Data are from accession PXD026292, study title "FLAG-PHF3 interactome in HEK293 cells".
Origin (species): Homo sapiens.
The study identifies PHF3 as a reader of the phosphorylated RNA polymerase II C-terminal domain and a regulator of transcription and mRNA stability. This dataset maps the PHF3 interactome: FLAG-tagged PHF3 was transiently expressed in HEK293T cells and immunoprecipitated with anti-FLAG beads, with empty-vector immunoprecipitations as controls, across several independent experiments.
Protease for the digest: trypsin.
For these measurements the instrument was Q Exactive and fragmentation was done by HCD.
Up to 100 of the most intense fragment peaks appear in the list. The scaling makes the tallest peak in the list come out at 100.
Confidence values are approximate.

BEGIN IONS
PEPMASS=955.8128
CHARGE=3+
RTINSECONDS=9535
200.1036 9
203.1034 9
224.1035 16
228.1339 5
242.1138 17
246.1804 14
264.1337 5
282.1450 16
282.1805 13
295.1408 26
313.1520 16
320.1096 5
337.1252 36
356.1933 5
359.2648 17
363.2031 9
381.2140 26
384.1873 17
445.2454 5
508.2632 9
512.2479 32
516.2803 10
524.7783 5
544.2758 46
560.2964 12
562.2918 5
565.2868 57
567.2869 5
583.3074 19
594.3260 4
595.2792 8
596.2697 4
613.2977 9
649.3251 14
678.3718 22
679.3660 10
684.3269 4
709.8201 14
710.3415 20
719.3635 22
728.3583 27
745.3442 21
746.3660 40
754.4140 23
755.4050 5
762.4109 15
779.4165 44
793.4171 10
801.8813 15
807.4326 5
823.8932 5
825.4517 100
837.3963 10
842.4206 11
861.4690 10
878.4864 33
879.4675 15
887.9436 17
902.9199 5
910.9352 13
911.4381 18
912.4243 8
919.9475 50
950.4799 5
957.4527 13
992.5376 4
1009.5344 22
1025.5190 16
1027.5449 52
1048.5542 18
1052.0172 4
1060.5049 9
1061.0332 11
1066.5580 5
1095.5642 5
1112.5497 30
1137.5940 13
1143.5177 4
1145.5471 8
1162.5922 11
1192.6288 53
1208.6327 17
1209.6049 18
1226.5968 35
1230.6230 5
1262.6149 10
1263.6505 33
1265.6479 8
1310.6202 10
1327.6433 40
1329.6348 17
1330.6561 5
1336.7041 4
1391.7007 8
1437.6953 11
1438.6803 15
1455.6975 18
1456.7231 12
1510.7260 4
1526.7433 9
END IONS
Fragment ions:
203.1034: b_2
224.1035: internal PGS-H2O
242.1138: internal PGS
246.1804: y_2
282.1450: b_3-H2O
282.1805: internal PLA
313.1520: internal APGS
320.1096: internal LGC[Methylthio]
359.2648: y_3
381.2140: internal PPSV
384.1873: internal PGSAA
445.2454: internal YPLA
508.2632: y_4
512.2479: internal PGSAAQ
544.2758: internal PPSVY
565.2868: y_5
583.3074: b_6
678.3718: y_6
728.3583: y_13²⁺
746.3660: b_7
779.4165: y_7
861.4690: y_8-NH3
878.4864: y_8
887.9436: y_18-CH4SO²⁺
910.9352: y_18-H2O²⁺
911.4381: y_18-NH3²⁺
919.9475: y_18²⁺
1009.5344: b_10-H2O
1025.5190: y_9
1027.5449: b_10
1048.5542: y_10-CH4SO
1052.0172: y_21-NH3²⁺
1112.5497: y_10
1162.5922: y_11-CH4SO
1226.5968: y_11
1263.6505: y_12-CH4SO
1310.6202: y_12-NH3
1327.6433: y_12
1391.7007: y_13-CH4SO
1437.6953: y_13-H2O
1438.6803: y_13-NH3
1455.6975: y_13
1526.7433: y_14
Putative peptide: TTPPSVYPLAPGSAAQTNSM[Oxidation]VTLGC[Methylthio]LVK (99%)
Chemical formula: C124H205N31O40S3 | Theoretical neutral mass: 2864.4122 Da | Precursor mass error: +1.5 ppm | Matched intensity: 57% | Cleavages seen: 17 of 27 | Observed mass: 2864.417 Da | Order not fixed by the main ion series: P3-V6, P8-A10, P11-A14, V27-K28